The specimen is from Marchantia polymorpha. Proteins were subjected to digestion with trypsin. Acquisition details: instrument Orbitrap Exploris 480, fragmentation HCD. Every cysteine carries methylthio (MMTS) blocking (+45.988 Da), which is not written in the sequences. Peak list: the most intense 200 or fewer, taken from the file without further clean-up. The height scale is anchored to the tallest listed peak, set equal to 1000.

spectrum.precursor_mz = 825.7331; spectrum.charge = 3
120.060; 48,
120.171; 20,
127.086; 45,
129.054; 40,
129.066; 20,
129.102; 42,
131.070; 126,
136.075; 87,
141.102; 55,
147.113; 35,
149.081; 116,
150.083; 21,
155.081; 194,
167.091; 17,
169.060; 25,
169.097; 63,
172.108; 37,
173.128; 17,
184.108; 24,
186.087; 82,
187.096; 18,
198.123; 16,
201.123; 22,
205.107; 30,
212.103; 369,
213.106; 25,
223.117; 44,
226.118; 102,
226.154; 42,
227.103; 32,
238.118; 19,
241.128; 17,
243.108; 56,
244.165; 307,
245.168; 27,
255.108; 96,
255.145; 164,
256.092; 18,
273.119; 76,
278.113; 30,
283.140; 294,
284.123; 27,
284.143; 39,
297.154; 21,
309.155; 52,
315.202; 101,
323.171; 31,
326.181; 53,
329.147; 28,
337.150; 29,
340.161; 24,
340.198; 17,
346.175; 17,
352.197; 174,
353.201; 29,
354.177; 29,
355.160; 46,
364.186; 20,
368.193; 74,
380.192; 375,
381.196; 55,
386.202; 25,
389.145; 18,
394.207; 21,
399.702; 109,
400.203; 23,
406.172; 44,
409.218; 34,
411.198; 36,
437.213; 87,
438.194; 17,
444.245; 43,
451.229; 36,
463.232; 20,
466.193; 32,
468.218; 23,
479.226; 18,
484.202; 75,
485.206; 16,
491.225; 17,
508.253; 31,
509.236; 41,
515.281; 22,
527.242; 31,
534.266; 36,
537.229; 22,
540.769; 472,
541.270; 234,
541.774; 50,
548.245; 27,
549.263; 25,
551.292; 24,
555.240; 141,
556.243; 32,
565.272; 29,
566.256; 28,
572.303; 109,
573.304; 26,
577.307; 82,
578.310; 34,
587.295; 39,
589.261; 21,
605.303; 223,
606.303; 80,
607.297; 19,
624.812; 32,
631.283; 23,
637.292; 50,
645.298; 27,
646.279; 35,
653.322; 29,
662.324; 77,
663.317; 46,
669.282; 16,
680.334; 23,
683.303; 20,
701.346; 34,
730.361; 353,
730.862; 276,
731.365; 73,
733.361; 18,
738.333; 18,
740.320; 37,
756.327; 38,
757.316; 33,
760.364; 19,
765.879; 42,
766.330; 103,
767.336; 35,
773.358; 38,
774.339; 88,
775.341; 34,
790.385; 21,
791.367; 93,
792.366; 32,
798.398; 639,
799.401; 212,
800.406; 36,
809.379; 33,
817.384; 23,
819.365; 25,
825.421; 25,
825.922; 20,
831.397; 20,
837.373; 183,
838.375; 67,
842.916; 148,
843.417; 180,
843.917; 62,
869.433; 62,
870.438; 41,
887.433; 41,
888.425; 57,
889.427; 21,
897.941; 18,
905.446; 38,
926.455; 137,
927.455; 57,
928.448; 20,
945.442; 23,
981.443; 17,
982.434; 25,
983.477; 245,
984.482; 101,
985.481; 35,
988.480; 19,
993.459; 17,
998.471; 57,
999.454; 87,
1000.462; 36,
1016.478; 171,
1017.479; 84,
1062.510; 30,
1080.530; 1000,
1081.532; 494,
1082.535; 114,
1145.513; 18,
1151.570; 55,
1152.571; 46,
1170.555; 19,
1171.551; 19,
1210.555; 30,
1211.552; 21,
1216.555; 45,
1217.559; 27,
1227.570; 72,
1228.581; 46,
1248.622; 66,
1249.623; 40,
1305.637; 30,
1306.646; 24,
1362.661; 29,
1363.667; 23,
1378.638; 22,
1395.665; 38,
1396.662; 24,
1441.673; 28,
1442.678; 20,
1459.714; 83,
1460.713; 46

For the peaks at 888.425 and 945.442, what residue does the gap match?
Observed 57.017, residue mass 57.021, matched to glycine (G).

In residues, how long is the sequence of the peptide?
Residues: 27.

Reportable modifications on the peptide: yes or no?
No.

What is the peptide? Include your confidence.
GQSLYNQPGAPGGPAPGGAPEGAEAPK
Estimated confidence: confident, 99%
Runners-up: nothing close

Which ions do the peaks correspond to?
127.086 internal PG-CO, 129.066 internal GA, 129.102 y(1)-H2O, 136.075 Imm-Y, 141.102 internal AP-CO, 147.113 y(1), 155.081 internal PG, 169.060 b(2)-NH3, 169.097 internal AP, 173.128 internal SL-CO, 186.087 b(2), 198.123 internal QP-CO, 201.123 internal SL, 212.103 internal PGG, 213.106 internal PGG isotope, 226.118 internal QP, 226.154 y(2)-H2O, 227.103 internal PE, 243.108 internal NQ, 244.165 y(2), 245.168 y(2) isotope, 255.108 b(3)-H2O, 256.092 b(3)-NH3, 273.119 b(3), 278.113 internal YN, 283.140 internal QPG, 284.123 internal PEG, 284.143 internal QPG isotope, 309.155 internal PGGP, 315.202 y(3), 323.171 internal PGAP, 329.147 internal GAEA, 340.161 internal NQP, 346.175 internal SLY-H2O, 354.177 internal QPGA, 355.160 internal GAPE, 364.186 internal SLY, 368.193 b(4)-H2O, 380.192 internal PGAPG, 381.196 internal PGAPG isotope, 386.202 b(4), 399.702 y(8)++, 400.203 y(8)++ isotope, 406.172 internal YNQ, 437.213 internal PGAPGG, 444.245 y(4), 451.229 internal PAPGGA, 484.202 internal PEGAE, 485.206 internal PEGAE isotope, 509.236 internal PGGAPE, 515.281 y(5), 540.769 y(12)++, 541.270 y(12)++ isotope, 541.774 y(12)++ 2nd isotope, 549.263 b(5), 555.240 internal PEGAEA, 556.243 internal PEGAEA isotope, 572.303 y(6), 573.304 y(6) isotope, 624.812 y(14)++, 645.298 b(6)-H2O, 646.279 b(6)-NH3, 653.322 y(15)++, 701.346 y(7), 730.361 y(17)++, 730.862 y(17)++ isotope, 731.365 y(17)++ 2nd isotope, 765.879 y(18)++, 773.358 b(7)-H2O, 774.339 b(7)-NH3, 775.341 b(7)-NH3 isotope, 791.367 b(7), 792.366 b(7) isotope, 798.398 y(8), 799.401 y(8) isotope, 800.406 y(8) 2nd isotope, 842.916 y(20)++, 843.417 y(20)++ isotope, 843.917 y(20)++ 2nd isotope, 869.433 y(9), 870.438 y(9) isotope, 888.425 b(8), 889.427 b(8) isotope, 897.941 y(21)-H2O++, 926.455 y(10), 927.455 y(10) isotope, 945.442 b(9), 983.477 y(11), 984.482 y(11) isotope, 985.481 y(11) 2nd isotope, 988.480 a(10), 998.471 b(10)-H2O, 999.454 b(10)-NH3, 1000.462 b(10)-NH3 isotope, 1016.478 b(10), 1017.479 b(10) isotope, 1062.510 y(12)-H2O, 1080.530 y(12), 1081.532 y(12) isotope, 1082.535 y(12) 2nd isotope, 1151.570 y(13), 1152.571 y(13) isotope, 1170.555 b(12), 1171.551 b(12) isotope, 1210.555 b(13)-NH3, 1211.552 b(13)-NH3 isotope, 1227.570 b(13), 1228.581 b(13) isotope, 1248.622 y(14), 1249.623 y(14) isotope, 1305.637 y(15), 1306.646 y(15) isotope, 1362.661 y(16), 1363.667 y(16) isotope, 1378.638 b(15)-NH3, 1395.665 b(15), 1396.662 b(15) isotope, 1459.714 y(17), 1460.713 y(17) isotope

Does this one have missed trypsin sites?
Count: 0.

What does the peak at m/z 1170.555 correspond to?
The peak at m/z 1170.555 is b(12): the first 12 residues (GQSLYNQPGAPG), charge 1+.

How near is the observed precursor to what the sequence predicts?
m/z calculated: 825.7348. Resulting error: -2.1 ppm.

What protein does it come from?
Uncharacterized protein (AXG93_1409s1230, A0A176WKT2), residues 669 to 695.